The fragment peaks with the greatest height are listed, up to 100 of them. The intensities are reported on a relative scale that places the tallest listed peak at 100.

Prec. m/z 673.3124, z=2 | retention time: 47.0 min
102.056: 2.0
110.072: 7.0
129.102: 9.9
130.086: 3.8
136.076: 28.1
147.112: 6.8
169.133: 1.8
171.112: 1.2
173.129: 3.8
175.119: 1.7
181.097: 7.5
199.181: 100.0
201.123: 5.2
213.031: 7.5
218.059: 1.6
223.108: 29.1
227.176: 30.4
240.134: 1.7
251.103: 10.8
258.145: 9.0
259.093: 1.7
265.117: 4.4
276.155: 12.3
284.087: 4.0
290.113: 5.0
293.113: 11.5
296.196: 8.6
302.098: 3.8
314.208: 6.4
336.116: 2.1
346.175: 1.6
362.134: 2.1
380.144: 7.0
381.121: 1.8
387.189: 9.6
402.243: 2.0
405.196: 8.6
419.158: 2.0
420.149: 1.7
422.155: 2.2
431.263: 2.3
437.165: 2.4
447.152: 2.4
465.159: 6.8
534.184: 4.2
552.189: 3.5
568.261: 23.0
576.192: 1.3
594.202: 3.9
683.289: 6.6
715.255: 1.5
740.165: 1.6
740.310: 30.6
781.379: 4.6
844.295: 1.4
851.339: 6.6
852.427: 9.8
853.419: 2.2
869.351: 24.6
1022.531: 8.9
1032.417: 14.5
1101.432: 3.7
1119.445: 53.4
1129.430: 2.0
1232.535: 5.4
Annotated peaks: 147.11 -> y1 +K, 276.16 -> y2 +E, 405.20 -> y3 +E, 568.26 -> y4 +Y, 683.29 -> y5 +D, 740.31 -> y6 +G, 869.35 -> y7 +E, 1032.42 -> y8 +Y, 1119.45 -> y9 +S, 1232.54 -> y10 +L, 227.18 -> b2 +LL, 314.21 -> b3 +S, 129.10 -> y1-H2O, 130.09 -> y1-NH3, 258.15 -> y2-H2O, 387.19 -> y3-H2O, 851.34 -> y7-H2O, 1101.43 -> y9-H2O, 296.20 -> b3-H2O, 199.18 -> a2, 173.13 -> int LS-CO, 201.12 -> int LS, 223.11 -> int SY-CO, 251.10 -> int SY, 259.09 -> int EE, 265.12 -> int YE-CO, 284.09 -> int EGD-H2O, 293.11 -> int YE, 302.10 -> int EGD, 336.12 -> int GDY, 362.13 -> int SYE-H2O, 380.14 -> int SYE, 422.16 -> int YEE, 437.17 -> int SYEG, 465.16 -> int YEGD, 102.06 -> imm. E, 136.08 -> imm. Y
Top hit: LLSYEGDYEEK
Match probability: 0.99
Mods: none
Chemical formula: C60H88N12O23
Theoretical neutral mass: 1344.6085 Da
Precursor mass error: +1.3 ppm
Bond coverage: 10 of 10
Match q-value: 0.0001
Protein: Alpha-2-macroglobulin bait region domain-containing protein (DPMN_036569, A0A9D4MBR8)
Species: Dreissena polymorpha
Further peaks fit a co-eluting peptide: YC(+57.02)GIAYTDQVR/2 at m/z 673.31, with 175.12 -> y1, 381.12 -> b3, 402.24 -> y3, 781.38 -> y6, 1022.53 -> y9

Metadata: Taxonomy: Dreissena polymorpha. Enzyme used for proteolysis: trypsin. The instrument used was Q Exactive HF.